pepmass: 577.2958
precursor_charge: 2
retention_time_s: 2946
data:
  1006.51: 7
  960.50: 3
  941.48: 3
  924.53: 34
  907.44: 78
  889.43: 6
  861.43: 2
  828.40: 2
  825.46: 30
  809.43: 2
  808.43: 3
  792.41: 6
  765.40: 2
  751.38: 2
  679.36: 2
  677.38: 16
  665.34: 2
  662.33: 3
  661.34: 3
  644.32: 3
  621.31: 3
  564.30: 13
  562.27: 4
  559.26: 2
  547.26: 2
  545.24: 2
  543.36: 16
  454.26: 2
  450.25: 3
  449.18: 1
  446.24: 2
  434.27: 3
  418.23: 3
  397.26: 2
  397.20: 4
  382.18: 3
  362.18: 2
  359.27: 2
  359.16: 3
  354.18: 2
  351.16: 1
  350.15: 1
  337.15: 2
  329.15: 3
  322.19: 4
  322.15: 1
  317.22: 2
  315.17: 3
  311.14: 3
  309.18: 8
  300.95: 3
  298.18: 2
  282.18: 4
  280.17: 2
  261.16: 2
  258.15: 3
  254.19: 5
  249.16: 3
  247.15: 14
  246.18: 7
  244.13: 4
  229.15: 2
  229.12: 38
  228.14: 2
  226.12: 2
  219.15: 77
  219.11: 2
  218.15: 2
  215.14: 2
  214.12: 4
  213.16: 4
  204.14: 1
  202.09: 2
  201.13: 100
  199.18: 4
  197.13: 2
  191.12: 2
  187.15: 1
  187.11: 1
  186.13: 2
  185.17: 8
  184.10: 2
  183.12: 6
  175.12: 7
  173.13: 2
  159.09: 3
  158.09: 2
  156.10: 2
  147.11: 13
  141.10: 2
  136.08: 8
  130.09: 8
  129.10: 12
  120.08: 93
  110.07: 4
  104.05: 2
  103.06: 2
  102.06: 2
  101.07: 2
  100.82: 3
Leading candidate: FVS[Formyl]DLNQFR
Confidence in the match: 0.90
Elemental formula: C52H76N14O16 | Error: +17.9 ppm | Backbone bonds with an ion: 8 of 8 | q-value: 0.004 | Protein match: 30S ribosomal protein S1 (rpsA, A0AB35G0T7) | Location: 146-154
Assignments: 201.13 int. DL-CO, 120.08 imm(F), 907.44 y7, 219.15 a2, 229.12 int. DL, 677.38 y5, 247.15 b2, 564.30 y4, 1006.51 y8, 175.12 y1, 792.41 y6, 889.43 y7-H2O, 322.19 y2, 450.25 y3, 158.09 y1-NH3, 547.26 y4-NH3, 101.07 imm(Q), 362.18 b3, 228.14 int. LN

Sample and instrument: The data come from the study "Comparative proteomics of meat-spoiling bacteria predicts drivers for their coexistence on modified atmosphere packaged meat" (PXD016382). The sample: material: bacterial cells; medium: meat simulation medium; time: exponential growth phase. Protease used: trypsin. Fragmentation: HCD; instrument: Q Exactive HF-X.